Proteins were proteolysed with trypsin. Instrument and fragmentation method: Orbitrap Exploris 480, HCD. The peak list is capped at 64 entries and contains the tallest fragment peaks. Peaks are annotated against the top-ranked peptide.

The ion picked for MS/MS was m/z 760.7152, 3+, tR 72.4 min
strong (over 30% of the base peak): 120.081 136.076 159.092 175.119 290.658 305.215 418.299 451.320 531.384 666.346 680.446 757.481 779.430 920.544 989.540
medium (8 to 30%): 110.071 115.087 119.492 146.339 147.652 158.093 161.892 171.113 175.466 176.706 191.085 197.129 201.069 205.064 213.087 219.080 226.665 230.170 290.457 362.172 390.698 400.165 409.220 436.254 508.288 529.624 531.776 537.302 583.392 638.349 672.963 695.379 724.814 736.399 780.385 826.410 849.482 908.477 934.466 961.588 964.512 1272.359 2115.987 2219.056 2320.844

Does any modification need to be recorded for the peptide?
Yes. To report: a TMTpro tag on the N-terminus, oxidation on M8 and oxidation on M10.

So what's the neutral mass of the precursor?
2279.124 Da, which is the difference m/z − 1.00728 multiplied by 3.

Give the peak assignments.
| m/z | ion |
|---|---|
| 175.119 | y1 +R |
| 409.220 | y3 +FS |
| 508.288 | y4 +V |
| 736.399 | y6 +ID |
| 849.482 | y7 +I |
| 436.254 | b1 +(tmtpro)-M |
| 537.302 | b2 +T |
| 666.346 | b3 +E |
| 779.430 | b4 +L |
| 908.477 | b5 +E |
| 158.093 | y1-NH3 |
| 989.540 | y9-CH4SO |
| 638.349 | a3 |
| 362.172 | int(DVF) |
| 120.081 | immonium F |
| 305.215 | tag ion |

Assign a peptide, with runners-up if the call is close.
(tmtpro)-MTELETAM(ox)GM(ox)IIDVFSR - 99%

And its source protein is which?
Protein S100-P (S100P, P25815), residues 1 to 17.

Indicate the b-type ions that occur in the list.
b1, b2, b3, b4 and b5.